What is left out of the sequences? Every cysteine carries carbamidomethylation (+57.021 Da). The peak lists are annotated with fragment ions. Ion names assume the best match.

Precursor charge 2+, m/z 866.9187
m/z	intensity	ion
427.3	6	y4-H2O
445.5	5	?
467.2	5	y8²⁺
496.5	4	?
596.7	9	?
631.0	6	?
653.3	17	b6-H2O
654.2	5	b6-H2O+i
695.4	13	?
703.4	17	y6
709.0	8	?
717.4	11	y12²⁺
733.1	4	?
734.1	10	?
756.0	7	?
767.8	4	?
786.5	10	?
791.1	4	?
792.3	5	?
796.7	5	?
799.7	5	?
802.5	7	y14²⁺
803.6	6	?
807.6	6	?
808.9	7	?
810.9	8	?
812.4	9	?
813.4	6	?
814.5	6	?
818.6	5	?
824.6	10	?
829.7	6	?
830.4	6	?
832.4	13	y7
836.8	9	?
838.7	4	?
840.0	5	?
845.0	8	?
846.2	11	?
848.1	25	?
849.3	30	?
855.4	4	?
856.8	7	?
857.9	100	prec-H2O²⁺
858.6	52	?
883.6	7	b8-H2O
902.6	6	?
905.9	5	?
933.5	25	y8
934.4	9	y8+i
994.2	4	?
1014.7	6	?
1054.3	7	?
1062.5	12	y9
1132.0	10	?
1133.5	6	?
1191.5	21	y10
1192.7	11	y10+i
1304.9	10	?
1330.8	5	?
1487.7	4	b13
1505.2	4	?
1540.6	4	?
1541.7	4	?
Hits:
* EGLELEETEEEKAAR 0.99
Theoretical neutral mass: 1731.8163 Da | Mass error: +3.8 ppm | Matched intensity: 40% | Cleavages seen: 8 of 14 | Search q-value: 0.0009 | Protein: Histidine kinase/HSP90-like ATPase domain-containing protein (M408DRAFT_70506, A0A0C2XFH3) | Position in protein: 520-534 | Neutral mass: 1731.823 Da | Order taken from the database: G2-L3, E4-L5, E10-A13, A14-R15

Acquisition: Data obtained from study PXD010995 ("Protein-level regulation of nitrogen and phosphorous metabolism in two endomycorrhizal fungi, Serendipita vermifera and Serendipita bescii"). The sample was sourced from Serendipita vermifera MAFF 305830. Recorded for this sample: method: 2D LC-MS/MS, LTQ Orbitrap. Proteins were subjected to digestion with trypsin. Expect fragment mass errors of up to 0.5 m/z.